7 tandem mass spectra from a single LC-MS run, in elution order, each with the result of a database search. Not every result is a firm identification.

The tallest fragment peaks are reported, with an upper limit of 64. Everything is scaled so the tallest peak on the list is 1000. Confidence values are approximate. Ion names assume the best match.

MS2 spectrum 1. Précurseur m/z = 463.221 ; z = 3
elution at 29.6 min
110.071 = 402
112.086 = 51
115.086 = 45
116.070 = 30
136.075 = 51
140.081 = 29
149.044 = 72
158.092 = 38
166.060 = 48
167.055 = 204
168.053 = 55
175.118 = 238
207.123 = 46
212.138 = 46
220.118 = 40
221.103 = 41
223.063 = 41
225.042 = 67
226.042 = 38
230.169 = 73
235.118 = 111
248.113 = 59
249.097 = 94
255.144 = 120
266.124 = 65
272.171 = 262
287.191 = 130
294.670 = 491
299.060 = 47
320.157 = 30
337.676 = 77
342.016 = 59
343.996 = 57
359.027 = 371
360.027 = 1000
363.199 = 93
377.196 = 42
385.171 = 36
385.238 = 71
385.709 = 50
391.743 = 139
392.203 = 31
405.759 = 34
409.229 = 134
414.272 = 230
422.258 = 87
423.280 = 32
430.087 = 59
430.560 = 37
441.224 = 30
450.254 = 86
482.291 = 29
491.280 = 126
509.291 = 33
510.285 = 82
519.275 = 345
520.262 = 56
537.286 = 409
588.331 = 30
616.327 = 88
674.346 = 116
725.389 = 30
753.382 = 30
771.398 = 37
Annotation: 175.12 is y_1 +R, 272.17 is y_2 +P, 409.23 is y_3 +H, 537.29 is y_4 +Q, 674.35 is y_5 +H, 337.68 is y_5^2, 771.40 is y_6 +P, 287.19 is b_1 +(tmt)-G, 450.25 is b_2 +Y, 158.09 is y_1-NH3, 255.14 is y_2-NH3, 392.20 is y_3-NH3, 520.26 is y_4-NH3, 519.28 is b_3-H3PO4, 616.33 is b_4-H3PO4, 753.38 is b_5-H3PO4, 377.20 is b_5-H3PO4^2, 441.22 is b_6-H3PO4^2, 422.26 is a_2, 430.56 is parent-H3PO4^3, 110.07 is H immonium, 112.09 is R-NH3 immonium, 136.08 is Y immonium, 230.17 is whole tag
Sequence: (tmt)-GYS(ph)PHQHPR
Estimated probability: 99%
Calculated mass: 1386.6397 Da
Matched intensity: 41%
Bonds covered: 8 of 8
Order not fixed by the main ion series: none

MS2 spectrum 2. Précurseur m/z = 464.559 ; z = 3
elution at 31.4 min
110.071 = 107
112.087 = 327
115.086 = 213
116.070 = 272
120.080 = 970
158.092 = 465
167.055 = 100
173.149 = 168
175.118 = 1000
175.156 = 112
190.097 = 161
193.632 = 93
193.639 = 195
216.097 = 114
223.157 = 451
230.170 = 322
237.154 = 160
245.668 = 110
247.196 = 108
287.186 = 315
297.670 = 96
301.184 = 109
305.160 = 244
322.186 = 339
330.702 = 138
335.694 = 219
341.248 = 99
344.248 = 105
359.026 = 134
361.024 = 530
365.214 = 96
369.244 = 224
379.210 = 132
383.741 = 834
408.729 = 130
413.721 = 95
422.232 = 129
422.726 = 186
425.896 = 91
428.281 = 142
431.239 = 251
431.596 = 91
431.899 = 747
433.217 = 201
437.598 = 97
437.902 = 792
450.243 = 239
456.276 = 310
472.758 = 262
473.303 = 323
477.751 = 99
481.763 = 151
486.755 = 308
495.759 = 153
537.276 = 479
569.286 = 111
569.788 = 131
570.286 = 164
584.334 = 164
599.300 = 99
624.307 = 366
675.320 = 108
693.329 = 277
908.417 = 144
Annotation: 175.12 is y_1 +R, 322.19 is y_2 +F, 450.24 is y_3 +Q, 537.28 is y_4 +S, 624.31 is y_5 +S, 193.64 is b_1^2 +(tmt)-R, 473.30 is b_2 +S, 237.15 is b_2^2, 301.18 is b_3^2 +Q, 158.09 is y_1-NH3, 305.16 is y_2-NH3, 433.22 is y_3-NH3, 693.33 is y_6-H3PO4, 908.42 is y_8-H3PO4, 456.28 is b_2-NH3, 584.33 is b_3-NH3, 335.69 is b_4-H3PO4^2, 379.21 is b_5-H3PO4^2, 422.73 is b_6-H3PO4^2, 486.76 is b_7-H3PO4^2, 431.90 is parent-H3PO4^3, 216.10 is int(SQ), 112.09 is R-NH3 immonium, 120.08 is F immonium, 230.17 is whole tag
Sequence: (tmt)-RSQS(ph)SSQFR
Estimated probability: 99%
Calculated mass: 1390.6557 Da
Matched intensity: 52%
Bonds covered: 8 of 8
Order not fixed by the main ion series: none

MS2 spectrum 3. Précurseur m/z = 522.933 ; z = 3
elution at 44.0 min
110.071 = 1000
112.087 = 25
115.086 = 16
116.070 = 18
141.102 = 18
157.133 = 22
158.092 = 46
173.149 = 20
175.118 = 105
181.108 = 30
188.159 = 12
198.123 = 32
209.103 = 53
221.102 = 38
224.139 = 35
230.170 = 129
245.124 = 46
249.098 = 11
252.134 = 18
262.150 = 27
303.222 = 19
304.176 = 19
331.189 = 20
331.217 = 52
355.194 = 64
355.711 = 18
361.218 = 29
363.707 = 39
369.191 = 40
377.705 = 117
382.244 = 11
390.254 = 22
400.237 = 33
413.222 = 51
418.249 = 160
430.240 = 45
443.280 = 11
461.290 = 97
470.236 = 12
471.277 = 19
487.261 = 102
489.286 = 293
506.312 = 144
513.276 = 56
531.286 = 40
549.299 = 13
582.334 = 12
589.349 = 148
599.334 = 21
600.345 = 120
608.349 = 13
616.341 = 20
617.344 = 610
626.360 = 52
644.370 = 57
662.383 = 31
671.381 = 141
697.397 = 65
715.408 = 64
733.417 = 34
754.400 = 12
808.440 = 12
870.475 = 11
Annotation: 175.12 is y_1 +R, 262.15 is y_2 +S, 361.22 is y_3 +V, 331.22 is b_1 +(tmt)-T, 418.25 is b_2 +S, 489.29 is b_3 +A, 617.34 is b_4 +Q, 754.40 is b_5 +H, 377.71 is b_5^2, 413.22 is b_6^2 +A, 158.09 is y_1-NH3, 245.12 is y_2-NH3, 430.24 is y_4-H3PO4, 531.29 is y_5-H3PO4, 644.37 is y_6-H3PO4, 715.41 is y_7-H3PO4, 400.24 is b_2-H2O, 471.28 is b_3-H2O, 599.33 is b_4-H2O, 369.19 is b_5-NH3^2, 303.22 is a_1, 390.25 is a_2, 461.29 is a_3, 589.35 is a_4, 181.11 is int(HA-CO), 209.10 is int(HA), 110.07 is H immonium, 112.09 is R-NH3 immonium, 230.17 is whole tag
Sequence: (tmt)-TSAQHALTS(ph)VSR
Estimated probability: 85%
Other contenders: (tmt)-TSAQHALT(ph)SVSR (10%)
Positional isomers that this scan does not fully resolve.
Calculated mass: 1565.7766 Da
Matched intensity: 73%
Bonds covered: 9 of 11
Order not fixed by the main ion series: L7-S9

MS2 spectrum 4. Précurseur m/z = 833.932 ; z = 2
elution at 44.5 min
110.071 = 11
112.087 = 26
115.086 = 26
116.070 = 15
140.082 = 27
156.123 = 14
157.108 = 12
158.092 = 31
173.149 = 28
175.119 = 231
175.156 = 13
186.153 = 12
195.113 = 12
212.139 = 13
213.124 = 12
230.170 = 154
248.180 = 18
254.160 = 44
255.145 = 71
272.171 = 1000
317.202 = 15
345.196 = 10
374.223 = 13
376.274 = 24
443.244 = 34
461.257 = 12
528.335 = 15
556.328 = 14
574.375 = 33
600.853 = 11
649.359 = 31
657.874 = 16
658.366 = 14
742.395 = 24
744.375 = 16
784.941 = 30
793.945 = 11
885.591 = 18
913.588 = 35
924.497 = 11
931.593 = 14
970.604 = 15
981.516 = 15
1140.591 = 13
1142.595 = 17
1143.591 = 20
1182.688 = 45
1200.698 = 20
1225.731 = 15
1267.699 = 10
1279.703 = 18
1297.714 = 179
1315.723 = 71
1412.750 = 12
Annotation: 175.12 is y_1 +R, 272.17 is y_2 +P, 317.20 is b_1 +(tmt)-S, 374.22 is b_2 +G, 157.11 is y_1-H2O, 158.09 is y_1-NH3, 254.16 is y_2-H2O, 255.15 is y_2-NH3, 443.24 is b_3-H3PO4, 556.33 is b_4-H3PO4, 913.59 is b_5-H3PO4, 970.60 is b_6-H3PO4, 1182.69 is b_8-H3PO4, 1297.71 is b_9-H3PO4, 649.36 is b_9-H3PO4^2, 784.94 is parent-H3PO4^2, 112.09 is R-NH3 immonium, 230.17 is whole tag
Sequence: (tmt)-SGS(ph)LK(tmt)GPDDPR
Estimated probability: 99%
Calculated mass: 1665.8493 Da
Matched intensity: 76%
Bonds covered: 4 of 10
Order not fixed by the main ion series: S3-D9

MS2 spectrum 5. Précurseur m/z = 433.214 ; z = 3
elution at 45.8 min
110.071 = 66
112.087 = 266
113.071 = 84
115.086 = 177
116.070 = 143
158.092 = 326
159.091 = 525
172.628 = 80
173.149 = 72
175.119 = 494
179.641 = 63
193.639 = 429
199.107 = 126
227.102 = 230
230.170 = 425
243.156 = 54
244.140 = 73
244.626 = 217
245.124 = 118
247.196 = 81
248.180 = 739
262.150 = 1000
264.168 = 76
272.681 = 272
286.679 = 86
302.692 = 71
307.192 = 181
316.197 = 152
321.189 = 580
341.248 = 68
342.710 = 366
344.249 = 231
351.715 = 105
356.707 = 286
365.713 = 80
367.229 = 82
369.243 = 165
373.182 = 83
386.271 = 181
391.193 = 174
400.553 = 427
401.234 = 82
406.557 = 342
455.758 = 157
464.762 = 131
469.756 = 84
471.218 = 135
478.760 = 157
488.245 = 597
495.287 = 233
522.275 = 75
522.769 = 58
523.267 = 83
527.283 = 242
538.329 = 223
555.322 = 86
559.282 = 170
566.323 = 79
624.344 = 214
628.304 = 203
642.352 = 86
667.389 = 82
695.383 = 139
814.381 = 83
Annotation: 175.12 is y_1 +R, 262.15 is y_2 +S, 391.19 is y_3 +E, 488.25 is y_4 +P, 244.63 is y_4^2, 559.28 is y_5 +A, 386.27 is b_1 +(tmt)-R, 193.64 is b_1^2, 286.68 is b_2^2 +W, 158.09 is y_1-NH3, 244.14 is y_2-H2O, 245.12 is y_2-NH3, 373.18 is y_3-H2O, 471.22 is y_4-NH3, 628.30 is y_6-H3PO4, 814.38 is y_7-H3PO4, 555.32 is b_2-NH3, 321.19 is b_3-H3PO4^2, 356.71 is b_4-H3PO4^2, 469.76 is b_6-H3PO4^2, 400.55 is parent-H3PO4^3, 199.11 is int(PE-CO), 227.10 is int(PE), 112.09 is R-NH3 immonium, 159.09 is W immonium, 230.17 is whole tag
Sequence: (tmt)-RWS(ph)APESR
Estimated probability: 99%
Calculated mass: 1296.6179 Da
Matched intensity: 56%
Bonds covered: 7 of 7
Order not fixed by the main ion series: none

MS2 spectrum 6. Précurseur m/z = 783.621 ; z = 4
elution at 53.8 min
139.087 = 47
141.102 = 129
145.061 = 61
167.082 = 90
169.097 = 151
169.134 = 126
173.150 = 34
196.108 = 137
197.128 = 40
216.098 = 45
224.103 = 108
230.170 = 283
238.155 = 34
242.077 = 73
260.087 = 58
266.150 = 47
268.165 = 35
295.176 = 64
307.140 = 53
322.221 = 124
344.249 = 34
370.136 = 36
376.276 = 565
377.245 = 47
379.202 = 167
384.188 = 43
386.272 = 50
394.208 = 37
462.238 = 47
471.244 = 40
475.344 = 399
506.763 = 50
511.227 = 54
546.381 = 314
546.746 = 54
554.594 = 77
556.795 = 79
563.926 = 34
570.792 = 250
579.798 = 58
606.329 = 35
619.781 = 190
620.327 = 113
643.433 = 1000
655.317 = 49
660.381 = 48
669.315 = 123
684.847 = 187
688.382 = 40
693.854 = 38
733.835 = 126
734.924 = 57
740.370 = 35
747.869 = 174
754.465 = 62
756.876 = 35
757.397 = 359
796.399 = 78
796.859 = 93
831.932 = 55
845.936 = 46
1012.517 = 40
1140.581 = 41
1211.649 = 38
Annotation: 376.28 is y_1 +K(tmt), 475.34 is y_2 +V, 546.38 is y_3 +A, 643.43 is y_4 +P, 322.22 is y_4^2, 386.27 is b_1 +(tmt)-R, 688.38 is b_4 +AC(cam)A, 619.78 is b_9^2, 669.32 is b_10^2 +V, 733.84 is b_11^2 +E, 754.47 is y_5-NH3, 757.40 is b_5-H3PO4, 379.20 is b_5-H3PO4^2, 471.24 is b_7-H3PO4^2, 511.23 is b_7-H2O^2, 1012.52 is b_8-H3PO4, 506.76 is b_8-H3PO4^2, 546.75 is b_8-H2O^2, 1140.58 is b_9-H3PO4, 570.79 is b_9-H3PO4^2, 620.33 is b_10-H3PO4^2, 684.85 is b_11-H3PO4^2, 796.86 is b_13-H3PO4^2, 660.38 is a_4, 141.10 is int(PA-CO), 145.06 is int(GS), 169.10 is int(PA), 169.13 is int(PV-CO), 197.13 is int(PV), 216.10 is int(SQ), 242.08 is int(GSD-H2O), 260.09 is int(GSD), 268.17 is int(PVA), 384.19 is int(PSAQ), 230.17 is whole tag
Sequence: (tmt)-RAC(cam)AS(ph)PSAQVEGS(ph)PVAGSDGSQPAVK(tmt)
Estimated probability: 80%
Other contenders: (tmt)-RAC(cam)AS(ph)PSAQVEGSPVAGS(ph)DGSQPAVK(tmt) (15%); (tmt)-RAC(cam)AS(ph)PSAQVEGSPVAGSDGS(ph)QPAVK(tmt) (5%)
Positional isomers that this scan does not fully resolve.

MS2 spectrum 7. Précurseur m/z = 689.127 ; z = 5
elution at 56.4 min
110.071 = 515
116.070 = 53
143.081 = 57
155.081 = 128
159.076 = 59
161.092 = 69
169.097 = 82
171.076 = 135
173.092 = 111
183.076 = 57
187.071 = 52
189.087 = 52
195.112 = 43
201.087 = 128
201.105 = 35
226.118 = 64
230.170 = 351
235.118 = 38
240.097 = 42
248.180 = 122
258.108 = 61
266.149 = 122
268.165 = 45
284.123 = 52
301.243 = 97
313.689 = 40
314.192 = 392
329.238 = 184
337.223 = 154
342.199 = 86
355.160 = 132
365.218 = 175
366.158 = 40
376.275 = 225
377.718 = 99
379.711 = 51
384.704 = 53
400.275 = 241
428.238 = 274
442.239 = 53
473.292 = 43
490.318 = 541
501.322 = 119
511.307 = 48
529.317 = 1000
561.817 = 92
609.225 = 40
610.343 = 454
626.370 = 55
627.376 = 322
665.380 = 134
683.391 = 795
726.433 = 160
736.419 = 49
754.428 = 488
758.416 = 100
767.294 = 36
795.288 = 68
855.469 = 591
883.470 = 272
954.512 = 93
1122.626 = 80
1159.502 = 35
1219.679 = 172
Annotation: 376.28 is y_1 +K(tmt), 490.32 is y_2 +N, 627.38 is y_3 +H, 314.19 is y_3^2, 758.42 is y_4 +M, 379.71 is y_4^2, 855.47 is y_5 +P, 428.24 is y_5^2, 1122.63 is y_8 +PAV, 561.82 is y_8^2, 1219.68 is y_9 +P, 610.34 is y_9^2, 329.24 is b_1 +(tmt)-V, 400.28 is b_2 +A, 529.32 is b_3 +E, 626.37 is b_4 +P, 683.39 is b_5 +G, 754.43 is b_6 +A, 883.47 is b_7 +E, 954.51 is b_8 +A, 473.29 is y_2-NH3, 511.31 is b_3-H2O, 665.38 is b_5-H2O, 736.42 is b_6-H2O, 301.24 is a_1, 501.32 is a_3, 726.43 is a_6, 155.08 is int(PG), 159.08 is int(TG), 161.09 is int(ST-CO), 169.10 is int(PA), 171.08 is int(ST-H2O), 173.09 is int(AE-CO), 183.08 is int(AE-H2O), 187.07 is int(GE), 189.09 is int(ST), 195.11 is int(PP), 201.09 is int(AE), 226.12 is int(PGA), 235.12 is int(HP), 240.10 is int(GAE-H2O), 258.11 is int(GAE), 266.15 is int(PPA), 268.17 is int(PAV), 284.12 is int(EPG), 355.16 is int(AEPG), 365.22 is int(PPAV), 366.16 is int(PMH), 110.07 is H immonium, 230.17 is whole tag
Sequence: (tmt)-VAEPGAEAT(ph)SSTGEESGSEHPPAVPMHNK(tmt)
Estimated probability: 20%
Other contenders: (tmt)-VAEPGAEATS(ph)STGEESGSEHPPAVPMHNK(tmt) (20%); (tmt)-VAEPGAEATSSTGEES(ph)GSEHPPAVPMHNK(tmt) (20%); (tmt)-VAEPGAEATSS(ph)TGEESGSEHPPAVPMHNK(tmt) (15%)
Positional isomers that this scan does not fully resolve.

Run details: The sample material stems from Homo sapiens. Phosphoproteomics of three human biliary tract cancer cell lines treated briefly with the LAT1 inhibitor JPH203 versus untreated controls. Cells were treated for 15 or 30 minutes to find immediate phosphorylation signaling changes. Protease for the digest: trypsin. Mass spectrometer: Q Exactive.